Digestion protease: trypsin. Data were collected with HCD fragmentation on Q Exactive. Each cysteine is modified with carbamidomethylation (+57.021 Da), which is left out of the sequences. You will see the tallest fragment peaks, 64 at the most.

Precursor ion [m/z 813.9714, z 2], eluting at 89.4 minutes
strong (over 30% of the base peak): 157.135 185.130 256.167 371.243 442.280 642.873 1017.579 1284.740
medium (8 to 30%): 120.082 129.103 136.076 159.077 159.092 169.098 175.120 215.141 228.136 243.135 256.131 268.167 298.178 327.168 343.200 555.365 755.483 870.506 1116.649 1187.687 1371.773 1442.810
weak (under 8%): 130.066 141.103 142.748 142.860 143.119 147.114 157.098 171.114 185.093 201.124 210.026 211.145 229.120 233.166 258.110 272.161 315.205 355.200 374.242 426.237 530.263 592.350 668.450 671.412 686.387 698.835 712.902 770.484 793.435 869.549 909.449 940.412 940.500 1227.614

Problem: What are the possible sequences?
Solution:
* AIASPAVFN(deam)SLLAPVR [99%]

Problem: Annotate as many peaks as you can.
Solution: 120.08 = immonium F, 141.10 = int PA-CO, 143.12 = int AV-CO, 157.10 = int SP-CO, 157.14 = a2+, 159.08 = int AS, 169.10 = int PA, 171.11 = int AV, 175.12 = y1+, 185.09 = int SP, 185.13 = b2+, 201.12 = int SL, 256.13 = int ASP, 256.17 = b3+, 268.17 = int PAV, 272.16 = int IAS, 315.21 = a4+, 327.17 = int ASPA, 343.20 = b4+, 355.20 = int SPAV, 371.24 = y3+, 442.28 = y4+, 530.26 = int PAVFN(deam), 555.37 = y5+, 592.35 = b7-H2O+, 642.87 = y12++, 668.45 = y6+, 686.39 = y13++, 712.90 = y14-H2O++, 755.48 = y7+, 870.51 = y8+, 1017.58 = y9+, 1116.65 = y10+, 1187.69 = y11+, 1284.74 = y12+, 1371.77 = y13+, 1442.81 = y14+

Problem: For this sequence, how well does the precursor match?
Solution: Expected m/z 813.9643; deviation +8.7 ppm.